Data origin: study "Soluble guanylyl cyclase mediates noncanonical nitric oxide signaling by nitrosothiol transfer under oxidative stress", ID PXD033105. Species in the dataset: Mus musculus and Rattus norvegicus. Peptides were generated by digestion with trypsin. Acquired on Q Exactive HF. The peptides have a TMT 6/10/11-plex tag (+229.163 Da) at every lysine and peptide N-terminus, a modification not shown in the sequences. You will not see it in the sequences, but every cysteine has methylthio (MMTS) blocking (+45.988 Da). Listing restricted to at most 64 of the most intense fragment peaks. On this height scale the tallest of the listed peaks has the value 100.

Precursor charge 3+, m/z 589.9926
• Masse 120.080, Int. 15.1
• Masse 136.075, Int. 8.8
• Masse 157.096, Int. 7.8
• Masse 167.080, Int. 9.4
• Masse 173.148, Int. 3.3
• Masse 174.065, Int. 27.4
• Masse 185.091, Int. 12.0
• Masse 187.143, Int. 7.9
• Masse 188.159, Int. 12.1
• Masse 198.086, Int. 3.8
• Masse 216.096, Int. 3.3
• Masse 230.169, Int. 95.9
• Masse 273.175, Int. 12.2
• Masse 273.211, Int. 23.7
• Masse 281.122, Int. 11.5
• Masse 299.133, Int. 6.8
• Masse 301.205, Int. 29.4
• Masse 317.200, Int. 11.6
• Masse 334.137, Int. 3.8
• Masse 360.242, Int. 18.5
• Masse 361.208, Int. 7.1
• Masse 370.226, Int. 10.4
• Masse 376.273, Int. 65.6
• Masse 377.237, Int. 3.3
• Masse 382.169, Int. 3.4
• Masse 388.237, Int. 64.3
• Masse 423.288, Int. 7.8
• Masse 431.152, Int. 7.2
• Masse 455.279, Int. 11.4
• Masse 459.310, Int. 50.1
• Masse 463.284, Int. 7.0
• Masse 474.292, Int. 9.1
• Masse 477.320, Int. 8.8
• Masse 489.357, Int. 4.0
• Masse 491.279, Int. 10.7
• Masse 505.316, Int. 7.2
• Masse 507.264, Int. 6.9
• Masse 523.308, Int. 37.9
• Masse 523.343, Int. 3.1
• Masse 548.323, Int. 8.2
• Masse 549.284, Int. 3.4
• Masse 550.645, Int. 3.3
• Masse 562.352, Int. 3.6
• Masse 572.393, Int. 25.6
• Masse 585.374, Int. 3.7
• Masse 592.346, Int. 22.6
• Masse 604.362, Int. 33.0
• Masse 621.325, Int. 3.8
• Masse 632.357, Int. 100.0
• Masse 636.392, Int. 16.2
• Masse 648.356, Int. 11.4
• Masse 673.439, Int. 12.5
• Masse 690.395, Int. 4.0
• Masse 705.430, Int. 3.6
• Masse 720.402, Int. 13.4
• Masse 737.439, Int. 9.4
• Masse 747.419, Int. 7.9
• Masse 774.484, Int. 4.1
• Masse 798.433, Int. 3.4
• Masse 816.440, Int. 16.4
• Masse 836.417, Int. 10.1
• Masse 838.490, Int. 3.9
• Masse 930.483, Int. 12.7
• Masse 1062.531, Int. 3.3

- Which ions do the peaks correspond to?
  376.273: y1 +K, 523.308: y2 +M[+15.9949], 636.392: y3 +L, 737.439: y4 +T, 838.490: y5 +T, 301.205: b1 +A, 388.237: b2 +S, 632.357: b4 +PF, 816.440: b6 +PS, 930.483: b7 +N, 459.310: y2-CH4SO, 572.393: y3-CH4SO, 673.439: y4-CH4SO, 774.484: y5-CH4SO, 370.226: b2-H2O, 798.433: b6-H2O, 273.211: a1, 360.242: a2, 604.362: a4, 157.096: int. SP-CO, 167.080: int. SP-H2O, 185.091: int. SP, 198.086: int. NT-H2O, 216.096: int. NT, 281.122: int. PSN-H2O, 299.133: int. PSN, 120.080: Imm-F, 230.169: cleaved tag

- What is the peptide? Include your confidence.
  {"ASPFPSNTTLM[+15.9949]K": 0.99}